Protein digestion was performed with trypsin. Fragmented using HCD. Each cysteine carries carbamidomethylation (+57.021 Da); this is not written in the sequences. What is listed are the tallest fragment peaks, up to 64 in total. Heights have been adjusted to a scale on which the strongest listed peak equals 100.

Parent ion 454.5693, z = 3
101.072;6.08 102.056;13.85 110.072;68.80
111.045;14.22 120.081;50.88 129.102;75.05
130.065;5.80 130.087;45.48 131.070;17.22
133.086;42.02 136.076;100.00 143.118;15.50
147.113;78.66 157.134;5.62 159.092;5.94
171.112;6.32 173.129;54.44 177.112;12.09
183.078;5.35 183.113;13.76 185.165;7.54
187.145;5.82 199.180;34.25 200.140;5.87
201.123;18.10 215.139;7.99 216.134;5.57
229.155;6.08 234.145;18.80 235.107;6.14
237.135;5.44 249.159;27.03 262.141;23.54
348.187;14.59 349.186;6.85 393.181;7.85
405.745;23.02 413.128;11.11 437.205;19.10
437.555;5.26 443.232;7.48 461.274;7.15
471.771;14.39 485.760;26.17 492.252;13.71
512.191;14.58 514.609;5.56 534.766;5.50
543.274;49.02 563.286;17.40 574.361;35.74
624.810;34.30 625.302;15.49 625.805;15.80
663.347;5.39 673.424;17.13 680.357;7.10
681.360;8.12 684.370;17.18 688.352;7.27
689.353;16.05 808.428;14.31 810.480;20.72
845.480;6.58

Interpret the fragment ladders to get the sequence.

A neutral mass of 1360.686 Da follows from the precursor at m/z 454.5693 with charge 3+.

y ladder, starting at 19.018 for water plus a proton, read from the C-terminus:
y1 147.113: +128.095 = K
y2 234.145: +87.032 = S
y3 348.187: +114.042 = N
y4 461.274: +113.087 = L/I
y5 574.361: +113.087 = L/I
y6 673.424: +99.063 = V
y7 810.480: +137.056 = H
From: last y ion; to: whole peptide (MH+); difference: 551.21 = a stretch of undetermined residues

Putting the steps together: <gap 551.21>HVLLNSK. This is not a full sequence. L stands for leucine or isoleucine, which have the same mass.

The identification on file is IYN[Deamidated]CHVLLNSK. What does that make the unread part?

Gap 551.21 -> IYN[Deamidated]C[Carbamidomethyl] (551.205)
Whole peptide: calculated 1360.681 Da, measured 1360.686.

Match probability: 0.99
Peak labels: [(136.076, "imm(Y)"), (147.113, "y(1)"), (129.102, "y(1)-18"), (110.072, "imm(H)"), (543.274, "y(9)(2+)"), (130.087, "y(1)-17"), (574.361, "y(5)"), (624.810, "y(10)(2+)"), (249.159, "a(2)"), (485.760, "y(8)(2+)"), (405.745, "y(7)(2+)"), (810.480, "y(7)"), (234.145, "y(2)"), (673.424, "y(6)"), (348.187, "y(3)"), (512.191, "int N[Deamidated]CHV"), (461.274, "y(4)"), (216.134, "y(2)-18"), (534.766, "y(9)-17(2+)"), (237.135, "int HV")]